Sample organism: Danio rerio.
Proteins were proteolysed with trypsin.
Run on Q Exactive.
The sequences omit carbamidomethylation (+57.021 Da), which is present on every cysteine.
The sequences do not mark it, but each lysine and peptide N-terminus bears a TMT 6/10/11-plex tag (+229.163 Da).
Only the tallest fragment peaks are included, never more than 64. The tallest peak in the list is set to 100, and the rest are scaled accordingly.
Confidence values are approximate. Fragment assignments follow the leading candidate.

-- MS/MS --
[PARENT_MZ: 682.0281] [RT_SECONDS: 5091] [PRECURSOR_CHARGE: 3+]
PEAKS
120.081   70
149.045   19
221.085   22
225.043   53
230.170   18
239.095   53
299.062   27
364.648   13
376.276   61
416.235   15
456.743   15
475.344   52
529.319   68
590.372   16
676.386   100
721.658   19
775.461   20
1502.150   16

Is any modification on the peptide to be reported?
No, nothing to report.

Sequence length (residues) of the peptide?
14 residues in total.

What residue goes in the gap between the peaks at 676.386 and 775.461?
With a residue mass of 99.068, valine (V) matches the gap of 99.075.

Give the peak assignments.
120.081: imm F
230.170: intact tag
376.276: y1
416.235: b2
475.344: y2
529.319: b3
590.372: y3
676.386: b4
775.461: b5

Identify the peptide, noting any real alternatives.
DALFVDGQFTMDVK - secure, 99%

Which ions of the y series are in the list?
y1, y2 and y3.

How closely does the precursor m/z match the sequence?
The error is -6.3 ppm, given a calculated m/z of 682.0324.

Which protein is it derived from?
Profilin (pfn1, E7F0A1), residues 76 to 89.

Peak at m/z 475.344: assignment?
m/z 475.344, ion y2, the last 2 residues (VK), charge 1+.